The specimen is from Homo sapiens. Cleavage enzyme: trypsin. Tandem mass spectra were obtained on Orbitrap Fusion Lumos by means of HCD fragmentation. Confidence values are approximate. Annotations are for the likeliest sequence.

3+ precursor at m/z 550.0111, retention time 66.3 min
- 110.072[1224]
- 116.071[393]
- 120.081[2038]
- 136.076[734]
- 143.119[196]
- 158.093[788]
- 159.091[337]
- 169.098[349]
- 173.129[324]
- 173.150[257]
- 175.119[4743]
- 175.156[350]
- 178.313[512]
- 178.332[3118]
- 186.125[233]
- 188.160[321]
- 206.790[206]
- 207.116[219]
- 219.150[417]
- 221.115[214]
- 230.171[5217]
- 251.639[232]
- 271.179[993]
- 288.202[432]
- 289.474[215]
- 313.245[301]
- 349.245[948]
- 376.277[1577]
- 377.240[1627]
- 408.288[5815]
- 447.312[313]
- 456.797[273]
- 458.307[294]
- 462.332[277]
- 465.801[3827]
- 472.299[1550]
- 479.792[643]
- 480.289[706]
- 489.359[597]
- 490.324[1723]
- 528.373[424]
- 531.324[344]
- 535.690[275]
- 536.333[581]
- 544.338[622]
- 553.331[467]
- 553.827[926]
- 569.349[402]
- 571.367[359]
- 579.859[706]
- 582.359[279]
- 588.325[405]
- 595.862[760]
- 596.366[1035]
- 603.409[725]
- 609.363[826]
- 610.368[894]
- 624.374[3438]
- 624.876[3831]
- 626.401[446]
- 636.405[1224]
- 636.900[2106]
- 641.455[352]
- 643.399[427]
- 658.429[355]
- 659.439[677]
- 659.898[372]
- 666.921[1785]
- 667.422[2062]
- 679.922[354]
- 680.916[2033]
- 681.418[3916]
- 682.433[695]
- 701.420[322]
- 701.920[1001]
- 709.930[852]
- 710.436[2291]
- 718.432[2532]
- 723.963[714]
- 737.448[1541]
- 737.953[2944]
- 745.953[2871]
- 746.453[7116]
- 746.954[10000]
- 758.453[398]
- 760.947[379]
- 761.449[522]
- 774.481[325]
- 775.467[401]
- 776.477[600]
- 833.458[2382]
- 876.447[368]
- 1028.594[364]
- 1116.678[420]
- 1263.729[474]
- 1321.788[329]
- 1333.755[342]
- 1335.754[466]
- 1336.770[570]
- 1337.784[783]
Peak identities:
ion	m/z
immonium F	120.081
y1-NH3	158.093
y1	175.119
cleaved tag	230.171
y2-NH3	271.179
y2	288.202
a1	349.245
b1	377.240
y5^2	408.288
y6-H2O^2	456.797
y4	458.307
a2	462.332
y6^2	465.801
b2	490.324
K[+229.1629]GI internal	528.373
parent-NH3^3	544.338
y8^2	579.859
b6^2	595.862
b6^2+i	596.366
b3	603.409
b7^2	624.374
b7^2+i	624.876
y9^2	636.405
K[+229.1629]GIL internal	641.455
DK[+229.1629]GI internal	643.399
b8^2	680.916
b4	718.432
b9^2	737.448
b5	833.458
y7-NH3	1028.594
Best hit: [+229.1629]-FIIDDK[+229.1629]GILR, high, 99%
Modifications: a TMT 6/10/11-plex tag on the N-terminus and a TMT 6/10/11-plex tag on K6 | Calculated monoisotopic mass: 1647.0125 Da | Intensity explained: 43% | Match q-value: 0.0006